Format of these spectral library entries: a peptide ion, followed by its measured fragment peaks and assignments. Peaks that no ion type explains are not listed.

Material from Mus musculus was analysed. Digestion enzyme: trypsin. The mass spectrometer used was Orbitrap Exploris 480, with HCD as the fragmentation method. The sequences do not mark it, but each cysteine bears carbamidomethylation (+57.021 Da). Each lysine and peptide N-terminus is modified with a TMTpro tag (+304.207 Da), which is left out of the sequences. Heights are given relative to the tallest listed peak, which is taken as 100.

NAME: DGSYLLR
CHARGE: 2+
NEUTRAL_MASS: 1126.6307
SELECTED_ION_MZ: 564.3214
peak_mz & Height & ion \\
112.087 & 16 & imm(R-NH3) \\
136.076 & 39 & imm(Y) \\
157.109 & 4 & y1-H2O \\
158.092 & 29 & y1-NH3 \\
175.119 & 100 & y1 \\
271.176 & 12 & y2-NH3 \\
288.203 & 14 & y2 \\
290.114 & 7 & int GSY-H2O \\
305.215 & 15 & tag ion \\
308.124 & 8 & int GSY \\
401.287 & 4 & y3 \\
420.241 & 7 & b1 \\
421.208 & 5 & int GSYL \\
477.262 & 4 & b2 \\
546.286 & 5 & b3-H2O \\
699.363 & 14 & a4 \\
708.404 & 93 & y6 \\
709.349 & 6 & b4-H2O \\
727.359 & 34 & b4 \\
812.447 & 5 & a5 \\
840.442 & 15 & b5 \\
Confidence: 95%

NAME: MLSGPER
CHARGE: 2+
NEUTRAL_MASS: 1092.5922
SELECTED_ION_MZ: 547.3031
peak_mz & Height & ion \\
112.087 & 16 & imm(R-NH3) \\
158.092 & 12 & y1-NH3 \\
175.119 & 100 & y1 \\
284.124 & 7 & int GPE \\
305.214 & 32 & tag ion \\
371.156 & 7 & int SGPE \\
384.188 & 32 & y3-NH3 \\
401.214 & 11 & y3 \\
408.260 & 10 & a1 \\
436.255 & 33 & b1 \\
441.209 & 25 & y4-NH3 \\
458.236 & 17 & y4 \\
528.241 & 15 & y5-NH3 \\
545.268 & 17 & y5 \\
549.339 & 20 & b2 \\
636.371 & 21 & b3 \\
641.326 & 8 & y6-NH3 \\
658.352 & 20 & y6 \\
675.381 & 10 & b4-H2O \\
693.392 & 49 & b4 \\
Confidence: 98%

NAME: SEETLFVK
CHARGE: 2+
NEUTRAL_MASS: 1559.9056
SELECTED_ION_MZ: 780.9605
peak_mz & Height & ion \\
102.055 & 10 & imm(E) \\
120.081 & 20 & imm(F) \\
305.214 & 60 & tag ion \\
392.246 & 19 & b1 \\
451.320 & 100 & y1 \\
521.289 & 15 & b2 \\
550.388 & 36 & y2 \\
622.337 & 9 & a3 \\
650.332 & 29 & b3 \\
697.457 & 40 & y3 \\
723.385 & 8 & a4 \\
733.368 & 9 & b4-H2O \\
751.379 & 49 & b4 \\
810.540 & 14 & y4 \\
836.468 & 13 & a5 \\
846.453 & 11 & b5-H2O \\
864.463 & 67 & b5 \\
911.588 & 12 & y5 \\
983.537 & 12 & a6 \\
1011.532 & 68 & b6 \\
1040.628 & 7 & y6 \\
1110.601 & 37 & b7 \\
Confidence: 99%